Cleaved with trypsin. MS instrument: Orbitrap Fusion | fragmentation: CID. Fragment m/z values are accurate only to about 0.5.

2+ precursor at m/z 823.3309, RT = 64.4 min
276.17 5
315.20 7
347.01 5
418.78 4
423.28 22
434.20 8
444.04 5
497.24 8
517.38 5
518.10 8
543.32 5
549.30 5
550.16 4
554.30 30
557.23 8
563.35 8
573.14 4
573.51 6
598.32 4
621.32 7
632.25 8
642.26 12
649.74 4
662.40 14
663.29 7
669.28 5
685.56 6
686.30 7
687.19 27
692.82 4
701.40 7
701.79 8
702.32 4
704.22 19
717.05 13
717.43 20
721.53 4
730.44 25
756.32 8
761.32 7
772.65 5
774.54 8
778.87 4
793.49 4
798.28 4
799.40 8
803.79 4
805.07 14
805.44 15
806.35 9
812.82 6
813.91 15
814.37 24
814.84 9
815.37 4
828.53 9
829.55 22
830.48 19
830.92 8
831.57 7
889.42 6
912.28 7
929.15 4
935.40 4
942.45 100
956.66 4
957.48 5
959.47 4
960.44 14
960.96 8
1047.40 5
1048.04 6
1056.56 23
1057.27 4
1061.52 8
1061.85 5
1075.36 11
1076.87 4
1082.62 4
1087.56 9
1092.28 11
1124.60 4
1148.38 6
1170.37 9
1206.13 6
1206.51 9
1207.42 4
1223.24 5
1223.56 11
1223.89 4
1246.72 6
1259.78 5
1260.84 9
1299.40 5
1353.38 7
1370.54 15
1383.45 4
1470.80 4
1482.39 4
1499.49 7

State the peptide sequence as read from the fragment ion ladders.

The 2+ precursor at m/z 823.3309 corresponds to a neutral mass of 1644.647 Da.

y-ion ladder, read starting at the C-terminus, from H2O plus a proton (19.018):
y2 276.17: +257.15 = a gap, perhaps A + W, or C(+57.02) + P, or E + K/Q, or R + T
y3 423.28: +147.11 = F
y4 554.30: +131.02 = M
y5 717.43: +163.13 = Y
y7 942.45: +225.02 = a gap, perhaps K/Q + P
y8 1056.56: +114.11 = N
y9 1170.37: +113.81 = N
The gap from the last y ion to the whole peptide (MH+) is 475.28, which corresponds to an unresolved gap

Here is the b series, read from the N-terminus and starting from a proton (1.007):
b? 347.01: +346.00 = a gap, perhaps C(+57.02) + W
b? 704.22: +357.21 = an unresolved gap
b? 1092.28: +388.06 = an unresolved gap
b? 1223.56: +131.28 = M
b? 1370.54: +146.98 = F
b? 1499.49: +128.95 = E
Going from the last b ion to the whole peptide (MH+ minus water): 128.15 = K/Q

The complement of y 1170.37 lies 129.28 from b 347.01: E

These singly charged ions give only part of the sequence: <346.00>ENN<225.02>YMFE(K/Q).

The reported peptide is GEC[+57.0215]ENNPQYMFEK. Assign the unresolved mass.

- GEC[+57.0215]: calculated 346.095, observed 346.00
- PQ: calculated 225.111, observed 225.02
Its calculated mass is 1644.655 Da, and the precursor gives 1644.647.

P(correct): 99%
Labelled peaks:
y2: 276.17
b3: 347.01
y3: 423.28
y4: 554.30
b5-NH3: 573.14
b6-H2O: 686.30
b6-NH3: 687.19
b6: 704.22
y5: 717.43
y11 2+: 730.44
parent-H2O 2+: 814.37
b8-NH3: 912.28
y7: 942.45
y8: 1056.56
b9-NH3: 1075.36
b9: 1092.28
y9: 1170.37
b10-NH3: 1206.51
b10-NH3 isotope: 1207.42
b10: 1223.56
b11: 1370.54
b12: 1499.49